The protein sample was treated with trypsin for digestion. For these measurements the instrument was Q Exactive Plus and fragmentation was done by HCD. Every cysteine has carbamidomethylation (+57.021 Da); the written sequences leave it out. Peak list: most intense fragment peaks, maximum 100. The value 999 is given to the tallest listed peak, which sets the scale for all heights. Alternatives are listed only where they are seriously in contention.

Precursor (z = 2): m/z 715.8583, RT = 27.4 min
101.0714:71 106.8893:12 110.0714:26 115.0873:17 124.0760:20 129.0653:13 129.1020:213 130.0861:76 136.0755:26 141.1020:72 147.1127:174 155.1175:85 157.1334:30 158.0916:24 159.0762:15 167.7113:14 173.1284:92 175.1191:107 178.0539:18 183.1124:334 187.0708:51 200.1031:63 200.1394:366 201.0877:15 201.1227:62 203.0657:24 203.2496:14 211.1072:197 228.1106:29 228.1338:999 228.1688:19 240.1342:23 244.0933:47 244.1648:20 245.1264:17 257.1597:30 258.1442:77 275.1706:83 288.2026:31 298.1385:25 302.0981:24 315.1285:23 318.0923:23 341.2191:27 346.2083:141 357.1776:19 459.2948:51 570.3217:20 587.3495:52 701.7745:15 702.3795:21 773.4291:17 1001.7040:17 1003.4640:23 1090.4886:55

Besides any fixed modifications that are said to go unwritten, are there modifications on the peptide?
None.

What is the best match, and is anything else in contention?
INLSDDADQIAQK (0.99)

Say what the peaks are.
147.1127: y1 | 275.1706: y2 | 346.2083: y3 | 459.2948: y4 | 587.3495: y5 | 702.3795: y6 | 1003.4640: y9 | 1090.4886: y10 | 228.1338: b2 | 341.2191: b3 | 129.1020: y1-H2O | 130.0861: y1-NH3 | 257.1597: y2-H2O | 258.1442: y2-NH3 | 570.3217: y5-NH3 | 211.1072: b2-NH3 | 200.1394: a2 | 159.0762: int. DA-CO | 173.1284: int. LS-CO | 183.1124: int. LS-H2O | 187.0708: int. DA | 200.1031: int. AQ | 201.1227: int. LS | 203.0657: int. SD | 244.0933: int. DQ | 302.0981: int. DDA | 315.1285: int. ADQ | 318.0923: int. SDD | 357.1776: int. DQI | 101.0714: Imm-Q